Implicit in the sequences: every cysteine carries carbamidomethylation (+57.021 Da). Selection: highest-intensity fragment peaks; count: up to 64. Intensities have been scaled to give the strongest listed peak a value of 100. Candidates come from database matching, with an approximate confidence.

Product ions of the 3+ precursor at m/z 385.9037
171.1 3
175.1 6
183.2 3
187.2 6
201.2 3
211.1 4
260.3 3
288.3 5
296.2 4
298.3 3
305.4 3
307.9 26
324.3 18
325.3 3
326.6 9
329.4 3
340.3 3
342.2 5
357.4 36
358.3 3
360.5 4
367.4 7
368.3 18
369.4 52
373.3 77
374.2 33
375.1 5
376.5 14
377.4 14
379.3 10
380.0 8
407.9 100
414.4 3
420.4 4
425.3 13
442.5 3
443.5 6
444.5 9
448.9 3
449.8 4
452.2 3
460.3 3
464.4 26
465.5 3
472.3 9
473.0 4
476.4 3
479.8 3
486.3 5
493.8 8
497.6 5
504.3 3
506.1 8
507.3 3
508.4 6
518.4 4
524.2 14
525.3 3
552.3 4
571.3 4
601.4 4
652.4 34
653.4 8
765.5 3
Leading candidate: EVLTVKIPEK (99%)
Molecular formula: C53H94N12O16; Theoretical neutral mass: 1154.6911 Da; Matched intensity: 54%; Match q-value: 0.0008; Neutral mass: 1154.689 Da; Residues whose order the peaks leave open: E1-V2, P8-K10
Peak identities:
407.9: y7 2+
373.3: y3
357.4: y6 2+
652.4: b6-H2O
307.9: y5 2+
464.4: y8 2+
324.3: b3-H2O
524.2: b5-H2O
425.3: b4-H2O
326.6: b6-H2O 2+
653.4: b6-H2O iso1
342.2: b3
486.3: y4
211.1: b2-H2O
525.3: b5-H2O iso1
201.2: a2

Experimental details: The sample derives from Magallana gigas. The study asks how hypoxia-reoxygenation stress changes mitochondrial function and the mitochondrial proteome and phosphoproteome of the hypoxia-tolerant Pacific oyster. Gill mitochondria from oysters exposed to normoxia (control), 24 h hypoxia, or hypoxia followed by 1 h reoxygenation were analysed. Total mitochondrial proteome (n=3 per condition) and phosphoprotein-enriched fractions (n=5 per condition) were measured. Sample details: material: gill mitochondria; extract: phosphoprotein-enriched mitochondrial proteins. Proteolysis: trypsin. Fragment tolerance: 0.5 m/z.